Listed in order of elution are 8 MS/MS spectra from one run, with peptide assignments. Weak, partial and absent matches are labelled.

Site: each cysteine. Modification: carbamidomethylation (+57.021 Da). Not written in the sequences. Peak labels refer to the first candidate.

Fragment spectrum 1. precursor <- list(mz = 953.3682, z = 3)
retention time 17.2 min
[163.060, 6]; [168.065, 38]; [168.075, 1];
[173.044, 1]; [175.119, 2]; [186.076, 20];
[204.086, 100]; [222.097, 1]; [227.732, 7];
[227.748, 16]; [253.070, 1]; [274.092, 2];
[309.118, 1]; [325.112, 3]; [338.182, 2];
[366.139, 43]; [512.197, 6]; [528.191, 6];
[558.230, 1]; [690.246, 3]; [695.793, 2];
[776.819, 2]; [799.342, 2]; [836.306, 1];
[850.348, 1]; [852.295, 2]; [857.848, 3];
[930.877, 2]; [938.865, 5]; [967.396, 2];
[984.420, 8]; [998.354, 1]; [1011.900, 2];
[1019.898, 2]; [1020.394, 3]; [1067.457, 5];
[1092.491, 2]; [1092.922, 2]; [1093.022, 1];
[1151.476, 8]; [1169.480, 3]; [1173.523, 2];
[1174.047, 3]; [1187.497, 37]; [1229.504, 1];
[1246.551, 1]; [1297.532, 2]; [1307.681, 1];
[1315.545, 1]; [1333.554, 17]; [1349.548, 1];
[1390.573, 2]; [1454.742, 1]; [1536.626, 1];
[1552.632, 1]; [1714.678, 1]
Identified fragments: {"175.119": "y1 +R", "338.182": "y2 +Y", "799.342": "y6", "168.075": "b2-H2O", "168.065": "HexNAc-2H2O", "186.076": "HexNAc-H2O", "204.086": "HexNAc", "366.139": "HexHexNAc", "512.197": "HexHexNAcFuc", "528.191": "Hex2HexNAc", "695.793": "Y2^2", "776.819": "Y3^2", "857.848": "Y4^2", "938.865": "Y5^2", "984.420": "Y0", "1187.497": "Y1", "1333.554": "Y1+Fuc", "1390.573": "Y2", "1536.626": "Y2+Fuc", "1552.632": "Y3", "1714.678": "Y4"}
Suggested sequence: NASNMEYR carrying about 1874 Da of N-glycan of unsettled composition (90%)

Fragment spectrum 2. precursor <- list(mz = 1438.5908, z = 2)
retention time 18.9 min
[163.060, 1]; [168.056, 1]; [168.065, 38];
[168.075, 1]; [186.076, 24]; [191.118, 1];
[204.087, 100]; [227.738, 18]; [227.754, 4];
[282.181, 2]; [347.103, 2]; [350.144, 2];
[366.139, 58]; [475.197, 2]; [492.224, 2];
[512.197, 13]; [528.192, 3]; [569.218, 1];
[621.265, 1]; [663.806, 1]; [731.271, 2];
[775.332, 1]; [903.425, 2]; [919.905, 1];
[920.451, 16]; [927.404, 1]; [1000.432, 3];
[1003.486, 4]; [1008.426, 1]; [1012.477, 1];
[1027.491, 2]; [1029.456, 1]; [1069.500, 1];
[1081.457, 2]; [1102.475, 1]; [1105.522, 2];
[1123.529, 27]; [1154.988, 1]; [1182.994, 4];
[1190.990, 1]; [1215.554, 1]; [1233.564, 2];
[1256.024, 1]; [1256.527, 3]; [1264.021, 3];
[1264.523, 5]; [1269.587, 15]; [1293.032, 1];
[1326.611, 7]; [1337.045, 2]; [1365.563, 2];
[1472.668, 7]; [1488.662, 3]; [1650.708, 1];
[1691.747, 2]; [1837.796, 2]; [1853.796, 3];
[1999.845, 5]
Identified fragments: {"492.224": "y4", "621.265": "y5 +E", "475.197": "y4-NH3", "282.181": "b3-H2O", "168.065": "HexNAc-2H2O", "186.076": "HexNAc-H2O", "204.087": "HexNAc", "366.139": "HexHexNAc", "512.197": "HexHexNAcFuc", "528.192": "Hex2HexNAc", "663.806": "Y2^2", "920.451": "Y0", "1123.529": "Y1", "1269.587": "Y1+Fuc", "1326.611": "Y2", "1472.668": "Y2+Fuc", "1488.662": "Y3", "1650.708": "Y4"}
Suggested sequence: LSVECANK plus an N-glycan near 1956 Da; its composition is open (90%)

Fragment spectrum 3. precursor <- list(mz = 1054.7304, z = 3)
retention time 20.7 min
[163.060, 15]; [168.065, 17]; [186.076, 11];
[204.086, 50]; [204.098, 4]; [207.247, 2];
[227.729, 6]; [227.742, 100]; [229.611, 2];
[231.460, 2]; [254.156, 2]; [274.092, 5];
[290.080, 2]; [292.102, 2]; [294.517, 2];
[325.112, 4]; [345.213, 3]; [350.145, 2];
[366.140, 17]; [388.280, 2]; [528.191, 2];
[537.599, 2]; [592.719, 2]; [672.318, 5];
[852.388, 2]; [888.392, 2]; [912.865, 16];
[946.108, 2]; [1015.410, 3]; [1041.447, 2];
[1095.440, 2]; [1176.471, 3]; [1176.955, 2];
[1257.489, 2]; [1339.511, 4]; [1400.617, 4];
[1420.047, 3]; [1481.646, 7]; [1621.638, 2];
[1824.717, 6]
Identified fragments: {"345.213": "y3 +PTK", "672.318": "y6 +PDD", "888.392": "y8 +SE", "290.080": "b2 +EC", "168.065": "HexNAc-2H2O", "186.076": "HexNAc-H2O", "204.086": "HexNAc", "366.140": "HexHexNAc", "528.191": "Hex2HexNAc", "912.865": "Y1^2", "1095.440": "Y3^2", "1176.471": "Y4^2", "1257.489": "Y5^2", "1621.638": "Y0", "1824.717": "Y1"}
Suggested sequence: ECLGNCSEPDDPTK with an N-glycan of about 1541 Da, composition not settled (90%)

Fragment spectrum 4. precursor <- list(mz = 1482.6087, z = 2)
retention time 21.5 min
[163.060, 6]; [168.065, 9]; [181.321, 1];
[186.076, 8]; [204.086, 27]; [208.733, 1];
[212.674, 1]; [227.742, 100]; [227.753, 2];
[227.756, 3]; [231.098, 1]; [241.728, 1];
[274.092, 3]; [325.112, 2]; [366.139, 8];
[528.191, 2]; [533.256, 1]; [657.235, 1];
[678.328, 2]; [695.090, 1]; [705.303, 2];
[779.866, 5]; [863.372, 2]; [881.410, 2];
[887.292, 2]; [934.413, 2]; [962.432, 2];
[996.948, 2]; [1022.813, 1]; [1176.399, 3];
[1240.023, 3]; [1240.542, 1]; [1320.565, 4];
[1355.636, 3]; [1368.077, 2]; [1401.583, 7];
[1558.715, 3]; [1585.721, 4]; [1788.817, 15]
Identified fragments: {"533.256": "y4", "705.303": "y6 +GD", "863.372": "y8 +SA", "934.413": "y9 +A", "1355.636": "y13", "678.328": "y13^2", "231.098": "b2 +TE", "168.065": "HexNAc-2H2O", "186.076": "HexNAc-H2O", "204.086": "HexNAc", "366.139": "HexHexNAc", "528.191": "Hex2HexNAc", "1585.721": "Y0", "1788.817": "Y1"}
Suggested sequence: TEPPLN(+1378.48)ASAGDQEEK (90%)
Modifications: an N-glycan of composition HexNAc2Hex6 on N6
Theoretical neutral mass: 2963.2024 Da

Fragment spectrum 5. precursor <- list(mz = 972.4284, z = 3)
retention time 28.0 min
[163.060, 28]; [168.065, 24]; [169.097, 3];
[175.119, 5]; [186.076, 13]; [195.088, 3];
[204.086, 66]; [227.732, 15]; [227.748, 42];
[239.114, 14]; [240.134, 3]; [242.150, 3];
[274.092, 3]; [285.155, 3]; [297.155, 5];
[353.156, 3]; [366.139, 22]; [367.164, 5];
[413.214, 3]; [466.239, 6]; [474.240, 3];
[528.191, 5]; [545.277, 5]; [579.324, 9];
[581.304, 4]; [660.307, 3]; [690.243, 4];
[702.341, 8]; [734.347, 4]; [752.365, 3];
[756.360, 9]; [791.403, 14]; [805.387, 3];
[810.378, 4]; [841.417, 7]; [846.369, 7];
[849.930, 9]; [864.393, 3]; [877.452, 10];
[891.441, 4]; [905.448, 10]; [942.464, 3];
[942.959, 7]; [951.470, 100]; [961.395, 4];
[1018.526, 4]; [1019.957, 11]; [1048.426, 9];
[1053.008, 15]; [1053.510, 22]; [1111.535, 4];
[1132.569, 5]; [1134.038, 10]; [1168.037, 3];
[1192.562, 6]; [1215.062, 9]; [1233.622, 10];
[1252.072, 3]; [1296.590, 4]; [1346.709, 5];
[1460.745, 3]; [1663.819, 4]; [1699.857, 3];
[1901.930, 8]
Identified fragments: {"175.119": "y1 +R", "579.324": "y4 +LQY", "791.403": "y6 +PD", "905.448": "y7 +N", "1018.526": "y8 +L", "1132.569": "y9 +N", "1346.709": "y11 +LT", "1460.745": "y12 +N", "239.114": "b2 +TH", "353.156": "b3 +N", "466.239": "b4 +L", "1233.622": "b11", "168.065": "HexNAc-2H2O", "186.076": "HexNAc-H2O", "204.086": "HexNAc", "366.139": "HexHexNAc", "528.191": "Hex2HexNAc", "702.341": "Y2^3", "756.360": "Y3^3", "810.378": "Y4^3", "849.930": "Y0^2", "864.393": "Y5^3", "951.470": "Y1^2", "1053.008": "Y2^2", "1134.038": "Y3^2", "1215.062": "Y4^2", "1901.930": "Y1", "242.150": "int. LQ", "1053.510": "Y2^2 13C"}
Suggested sequence: THNLTNLNPDLQYR with an N-glycan of about 1216 Da, composition not settled (90%)

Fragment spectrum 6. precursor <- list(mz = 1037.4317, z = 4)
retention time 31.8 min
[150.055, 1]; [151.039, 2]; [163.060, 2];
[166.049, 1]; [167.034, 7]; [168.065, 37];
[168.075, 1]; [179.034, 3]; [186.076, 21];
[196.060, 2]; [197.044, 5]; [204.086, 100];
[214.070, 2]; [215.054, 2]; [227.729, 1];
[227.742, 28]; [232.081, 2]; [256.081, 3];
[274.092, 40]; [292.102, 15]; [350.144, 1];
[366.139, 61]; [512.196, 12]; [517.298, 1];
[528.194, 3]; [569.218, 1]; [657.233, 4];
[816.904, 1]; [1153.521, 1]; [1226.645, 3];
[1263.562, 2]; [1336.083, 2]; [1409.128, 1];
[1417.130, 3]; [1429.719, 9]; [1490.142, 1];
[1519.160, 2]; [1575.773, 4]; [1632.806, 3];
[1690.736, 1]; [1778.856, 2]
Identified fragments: no assignments
Suggested sequence: unassigned

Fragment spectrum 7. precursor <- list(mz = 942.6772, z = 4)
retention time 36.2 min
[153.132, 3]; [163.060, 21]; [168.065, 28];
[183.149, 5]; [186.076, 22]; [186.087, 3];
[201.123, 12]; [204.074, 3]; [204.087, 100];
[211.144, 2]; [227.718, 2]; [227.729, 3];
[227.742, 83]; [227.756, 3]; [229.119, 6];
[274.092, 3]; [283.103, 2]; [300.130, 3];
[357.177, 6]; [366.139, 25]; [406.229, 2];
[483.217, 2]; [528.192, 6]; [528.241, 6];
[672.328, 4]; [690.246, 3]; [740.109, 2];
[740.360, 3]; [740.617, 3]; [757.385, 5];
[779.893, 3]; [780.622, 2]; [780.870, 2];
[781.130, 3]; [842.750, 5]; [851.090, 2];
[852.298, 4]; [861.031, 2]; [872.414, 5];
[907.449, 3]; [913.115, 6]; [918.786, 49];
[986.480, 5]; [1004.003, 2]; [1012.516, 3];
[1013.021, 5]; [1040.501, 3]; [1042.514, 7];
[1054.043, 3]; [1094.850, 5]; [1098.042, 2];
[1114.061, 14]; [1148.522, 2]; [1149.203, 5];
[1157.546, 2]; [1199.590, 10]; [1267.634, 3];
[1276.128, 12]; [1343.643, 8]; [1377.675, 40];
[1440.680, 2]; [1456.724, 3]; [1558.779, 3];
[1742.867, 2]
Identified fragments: {"406.229": "y4", "757.385": "y7 +HDV", "872.414": "y8 +D", "1042.514": "y10 +GI", "1157.546": "y11 +D", "1343.643": "y13 +SV", "672.328": "y13^2", "1456.724": "y14 +I", "1742.867": "y17 +NAT", "907.449": "y18^2 +A", "1012.516": "y20^2 +PI", "1098.042": "y22^2 +GN", "229.119": "b2 +DL", "357.177": "b3 +Q", "528.241": "b5 +GN", "740.360": "y7-NH3", "1004.003": "y20-NH3^2", "201.123": "a2", "168.065": "HexNAc-2H2O", "186.076": "HexNAc-H2O", "204.087": "HexNAc", "366.139": "HexHexNAc", "528.192": "Hex2HexNAc", "740.109": "Y2^4", "780.622": "Y3^4", "851.090": "Y0^3", "918.786": "Y1^3", "986.480": "Y2^3", "1040.501": "Y3^3", "1148.522": "Y5^3", "1276.128": "Y0^2", "183.149": "int. PI-CO", "186.087": "int. QG", "211.144": "int. PI", "300.130": "int. QGN", "780.870": "Y3^4 13C", "1013.021": "y20^2 13C"}
Suggested sequence: DLQGNPIAN(+1216.42)ATISVDGIDHDVTSAK (90%)
Modifications: an N-glycan of composition HexNAc2Hex5 on N9
Theoretical neutral mass: 3766.6790 Da

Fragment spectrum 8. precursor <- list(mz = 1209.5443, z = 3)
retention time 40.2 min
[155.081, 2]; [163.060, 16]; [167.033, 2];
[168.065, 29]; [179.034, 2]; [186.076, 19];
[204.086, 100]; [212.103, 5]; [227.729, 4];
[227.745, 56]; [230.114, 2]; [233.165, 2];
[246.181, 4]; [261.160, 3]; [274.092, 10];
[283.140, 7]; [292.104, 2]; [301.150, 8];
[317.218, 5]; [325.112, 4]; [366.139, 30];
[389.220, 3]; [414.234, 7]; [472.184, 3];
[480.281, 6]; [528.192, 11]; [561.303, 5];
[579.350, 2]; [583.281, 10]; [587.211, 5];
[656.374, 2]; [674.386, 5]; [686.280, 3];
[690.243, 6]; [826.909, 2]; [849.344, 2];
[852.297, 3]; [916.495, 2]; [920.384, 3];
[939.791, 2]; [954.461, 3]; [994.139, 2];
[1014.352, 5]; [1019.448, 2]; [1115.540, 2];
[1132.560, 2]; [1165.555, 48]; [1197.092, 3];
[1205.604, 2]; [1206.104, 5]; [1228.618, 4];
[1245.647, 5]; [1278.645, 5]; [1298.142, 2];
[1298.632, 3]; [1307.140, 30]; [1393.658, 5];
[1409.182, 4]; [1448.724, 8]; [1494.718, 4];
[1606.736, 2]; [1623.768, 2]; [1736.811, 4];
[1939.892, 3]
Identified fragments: {"246.181": "y2 +VK", "317.218": "y3 +A", "480.281": "y4 +Y", "579.350": "y5 +V", "954.461": "y8 +MED", "1165.555": "y10 +PN", "583.281": "y10^2", "1278.645": "y11 +I", "1393.658": "y12 +D", "1494.718": "y13 +T", "1736.811": "y15 +NQ", "301.150": "b3 +ATQ", "414.234": "b4 +L", "561.303": "b5 +F", "674.386": "b6 +I", "916.495": "b8 +NQ", "1132.560": "b10 +TD", "1245.647": "b11 +I", "155.081": "b2-H2O", "283.140": "b3-H2O", "656.374": "b6-H2O", "1115.540": "b10-NH3", "1228.618": "b11-NH3", "168.065": "HexNAc-2H2O", "186.076": "HexNAc-H2O", "204.086": "HexNAc", "366.139": "HexHexNAc", "528.192": "Hex2HexNAc", "1205.604": "Y0^2", "1307.140": "Y1^2", "212.103": "int. PN", "230.114": "int. TQ", "233.165": "int. LF-CO", "261.160": "int. LF", "389.220": "int. QLF", "472.184": "int. PNME", "587.211": "int. PNMED", "686.280": "int. PNMEDV", "1206.104": "Y0^2 13C"}
Suggested sequence: ATQLFINQTDIPNMEDVYAVK carrying about 1216 Da of N-glycan of unsettled composition (90%)

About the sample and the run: Digestion protease: trypsin. The spectra were recorded with HCD fragmentation.